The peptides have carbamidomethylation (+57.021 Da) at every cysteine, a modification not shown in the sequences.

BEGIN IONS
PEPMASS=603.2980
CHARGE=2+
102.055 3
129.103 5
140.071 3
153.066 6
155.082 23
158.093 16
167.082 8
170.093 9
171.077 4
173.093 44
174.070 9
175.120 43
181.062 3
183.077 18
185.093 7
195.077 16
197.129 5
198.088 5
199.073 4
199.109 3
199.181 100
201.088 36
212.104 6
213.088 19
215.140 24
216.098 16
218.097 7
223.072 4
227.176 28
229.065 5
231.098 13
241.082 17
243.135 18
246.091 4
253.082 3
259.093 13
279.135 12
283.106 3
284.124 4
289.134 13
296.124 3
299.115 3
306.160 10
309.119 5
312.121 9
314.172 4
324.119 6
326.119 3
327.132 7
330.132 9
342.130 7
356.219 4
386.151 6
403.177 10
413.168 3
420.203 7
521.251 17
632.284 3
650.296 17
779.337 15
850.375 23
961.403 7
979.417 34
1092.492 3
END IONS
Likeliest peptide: LLEAEETNMR
ID confidence: 0.99
Molecular formula: C49H84N14O19S; Theoretical neutral mass: 1204.5758 Da; Mass error: +4.7 ppm; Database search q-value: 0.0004
Peaks accounted for:
- a2, 199.181
- internal-EA-CO, 173.093
- y1, 175.120
- internal-EA, 201.088
- y8, 979.417
- b2, 227.176
- internal-LE-CO, 215.140
- y7, 850.375
- internal-ET-H2O, 213.088
- internal-LE, 243.135
- internal-EA-H2O, 183.077
- y5, 650.296
- internal-EE-H2O, 241.082
- y4, 521.251
- internal-TN, 216.098
- y1-NH3, 158.093
- y6, 779.337
- y2-NH3, 289.134
- internal-EE, 259.093
- internal-ET, 231.098
- y2, 306.160
- y3-NH3, 403.177
- internal-EAE, 330.132
- internal-EAE-H2O, 312.121
- internal-NM-CO, 218.097
- y3, 420.203
- y8-H2O, 961.403
- internal-TN-H2O, 198.088
- b3, 356.219
- internal-NM, 246.091
- internal-LEA, 314.172
- y9, 1092.492
- y5-H2O, 632.284
- imm(E), 102.055

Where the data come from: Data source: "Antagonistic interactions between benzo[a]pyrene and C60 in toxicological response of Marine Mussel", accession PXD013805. The biological material was derived from Mytilus galloprovincialis. Recorded for this sample: material: digestive gland. The peptides result from digestion with trypsin. MS instrument: LTQ Orbitrap Velos.